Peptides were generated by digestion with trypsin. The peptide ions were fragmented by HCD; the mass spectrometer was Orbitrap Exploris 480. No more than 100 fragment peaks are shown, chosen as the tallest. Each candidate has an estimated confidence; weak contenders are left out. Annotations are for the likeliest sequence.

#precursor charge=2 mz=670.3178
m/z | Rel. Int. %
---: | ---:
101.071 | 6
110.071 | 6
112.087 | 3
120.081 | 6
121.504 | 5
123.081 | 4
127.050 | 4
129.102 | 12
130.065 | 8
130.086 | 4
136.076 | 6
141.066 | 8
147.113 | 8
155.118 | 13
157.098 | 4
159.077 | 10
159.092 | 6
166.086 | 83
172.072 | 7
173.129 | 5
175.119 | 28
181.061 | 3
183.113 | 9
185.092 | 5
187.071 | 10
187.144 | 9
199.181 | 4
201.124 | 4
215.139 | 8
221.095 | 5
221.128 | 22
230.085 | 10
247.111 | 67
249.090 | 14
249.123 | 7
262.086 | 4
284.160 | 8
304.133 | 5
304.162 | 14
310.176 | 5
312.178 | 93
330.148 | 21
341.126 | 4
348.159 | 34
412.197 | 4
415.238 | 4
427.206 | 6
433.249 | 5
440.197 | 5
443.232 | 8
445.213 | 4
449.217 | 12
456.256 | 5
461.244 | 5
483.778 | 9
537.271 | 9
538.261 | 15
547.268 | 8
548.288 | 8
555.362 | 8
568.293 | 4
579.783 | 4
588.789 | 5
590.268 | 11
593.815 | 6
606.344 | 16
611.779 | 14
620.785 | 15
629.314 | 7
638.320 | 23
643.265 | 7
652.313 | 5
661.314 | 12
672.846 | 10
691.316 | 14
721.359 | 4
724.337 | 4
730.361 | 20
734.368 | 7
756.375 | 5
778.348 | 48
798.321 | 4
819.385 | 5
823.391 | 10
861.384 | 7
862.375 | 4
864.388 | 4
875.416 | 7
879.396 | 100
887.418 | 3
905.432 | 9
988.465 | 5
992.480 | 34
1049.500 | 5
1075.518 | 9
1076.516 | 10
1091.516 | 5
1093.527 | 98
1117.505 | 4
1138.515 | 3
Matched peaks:
175.12: y1 +R
312.18: y2 +H
427.21: y3 +D
590.27: y4 +Y
691.32: y5 +T
778.35: y6 +S
879.40: y7 +T
440.20: y7++
992.48: y8 +L
1093.53: y9 +T
547.27: y9++
620.79: y10++ +M[Oxidation]
247.11: b2 +VM[Oxidation]
348.16: b3 +T
461.24: b4 +L
861.38: y7-H2O
862.38: y7-NH3
1075.52: y9-H2O
538.26: y9-H2O++
588.79: y10-CH4SO++
611.78: y10-H2O++
183.11: b2-CH4SO
284.16: b3-CH4SO
330.15: b3-H2O
443.23: b4-H2O
433.25: a4
638.32: p-CH4SO++
661.31: p-H2O++
187.14: int. TL-CO
215.14: int. TL
221.10: int. M[Oxidation]T-CO
249.09: int. M[Oxidation]T
110.07: immonium H
112.09: immonium R-NH3
136.08: immonium Y
1076.52: y9-H2O isotope
Putative IDs:
1. VM[Oxidation]TLTSTYDHR: high, 99%
Molecular formula: C56H90N16O20S
Calculated mass: 1338.6238 Da
Precursor error: -2.1 ppm
Share of listed intensity explained: 60%
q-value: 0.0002
Source protein: Multifunctional 2-oxoglutarate metabolism enzyme (kgd, A0AA37FC62)
Position in protein: 345-355
Observed mass: 1338.621 Da
Order not shown by the fragments: none